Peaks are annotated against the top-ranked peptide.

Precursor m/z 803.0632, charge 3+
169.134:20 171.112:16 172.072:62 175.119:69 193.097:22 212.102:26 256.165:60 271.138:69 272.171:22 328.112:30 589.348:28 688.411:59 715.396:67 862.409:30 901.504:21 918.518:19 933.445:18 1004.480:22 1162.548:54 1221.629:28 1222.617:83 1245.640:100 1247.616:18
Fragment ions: 175.119 = y1 | 272.171 = y2 | 589.348 = y5 | 688.411 = y6 | 918.518 = y8 | 1245.640 = y11 | 862.409 = b8 | 933.445 = b9 | 1004.480 = b10 | 1162.548 = b12 | 901.504 = y8-NH3 | 171.112 = int VA | 328.112 = int PDD
Proposed peptides: {"RYGVAADEAASAPDDMVVAVFPR": "90%"}
Modified residues: none
Calculated mass: 2406.1638 Da
Matched intensity: 52%
Residues the ladder does not order: R1-E8, S11-A12, P13-D15, M16-V17, A19-F21

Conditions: In terms of species, the sample is from Microbacterium sp. Conditions of this sample: strain: HG3. enzyme=trypsin. Instrument | Q Exactive HF.